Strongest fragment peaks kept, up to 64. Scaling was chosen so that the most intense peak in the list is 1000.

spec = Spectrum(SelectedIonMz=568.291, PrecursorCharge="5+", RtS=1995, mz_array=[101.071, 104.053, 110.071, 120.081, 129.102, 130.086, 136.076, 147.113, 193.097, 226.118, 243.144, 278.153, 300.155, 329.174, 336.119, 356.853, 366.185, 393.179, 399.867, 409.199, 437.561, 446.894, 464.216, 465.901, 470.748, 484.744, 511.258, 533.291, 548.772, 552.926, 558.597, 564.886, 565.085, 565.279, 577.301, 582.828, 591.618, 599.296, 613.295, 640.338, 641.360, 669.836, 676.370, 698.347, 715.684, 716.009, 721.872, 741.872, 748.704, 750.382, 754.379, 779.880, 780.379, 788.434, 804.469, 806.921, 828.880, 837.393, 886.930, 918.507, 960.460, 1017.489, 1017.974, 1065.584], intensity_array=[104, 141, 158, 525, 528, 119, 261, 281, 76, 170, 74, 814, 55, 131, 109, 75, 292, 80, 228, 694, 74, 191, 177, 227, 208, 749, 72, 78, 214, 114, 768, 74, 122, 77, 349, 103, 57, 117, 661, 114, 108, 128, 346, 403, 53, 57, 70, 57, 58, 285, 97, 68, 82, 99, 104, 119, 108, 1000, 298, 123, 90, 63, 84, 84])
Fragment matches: 147.113 y1, 278.153 y2, 393.179 y3, 464.216 y4, 577.301 y5, 676.370 y6, 804.469 y7, 918.507 y8, 1065.584 y9, 533.291 y9(2+), 582.828 y10(2+), 640.338 y11(2+), 721.872 y12(2+), 750.382 y13(2+), 806.921 y14(2+), 484.744 b8(2+), 548.772 b9(2+), 366.185 b9(3+), 613.295 b10(2+), 409.199 b10(3+), 669.836 b11(2+), 446.894 b11(3+), 698.347 b12(2+), 465.901 b12(3+), 779.880 b13(2+), 837.393 b14(2+), 558.597 b14(3+), 886.930 b15(2+), 591.618 b15(3+), 960.460 b16(2+), 1017.489 b17(2+), 754.379 b19(3+), 129.102 y1-H2O, 130.086 y1-NH3, 741.872 y13-NH3(2+), 828.880 b14-NH3(2+), 564.886 prec-NH3(5+), 243.144 int NK, 300.155 int ELG, 336.119 int GYD, 101.071 immonium Q, 104.053 immonium M, 110.071 immonium H, 120.081 immonium F, 136.076 immonium Y, 565.085 prec-NH3(5+) 13C, 780.379 b13(2+) 13C
Proposed peptide: FRGRENAHQELGYDVFNKVIADMK
Confidence in the match: confident, 99%
Lower-ranked matches: -
PTMs: none
Elemental formula: C125H193N37O37S
Backbone bonds with an ion: 16 of 23
Protein: Translation initiation factor IF-3 (infC, B2UMJ5)
Position in protein: 136-159
Organism: Akkermansia muciniphila
Measured neutral mass: 2836.419 Da
Stretches of unproven order: F1-H8

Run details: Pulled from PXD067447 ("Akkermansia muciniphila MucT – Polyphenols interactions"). The sample was obtained from Akkermansia muciniphila ATCC BAA-835. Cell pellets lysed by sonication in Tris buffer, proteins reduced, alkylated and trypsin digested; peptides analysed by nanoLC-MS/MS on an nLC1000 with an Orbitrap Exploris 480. The sample: strain: MucT (ATCC BAA-835); material: cells; medium: basal medium; treatment: vehicle control; time: 12 h. Digestion: trypsin. MS2 spectra: HCD, acquired on Orbitrap Exploris 480.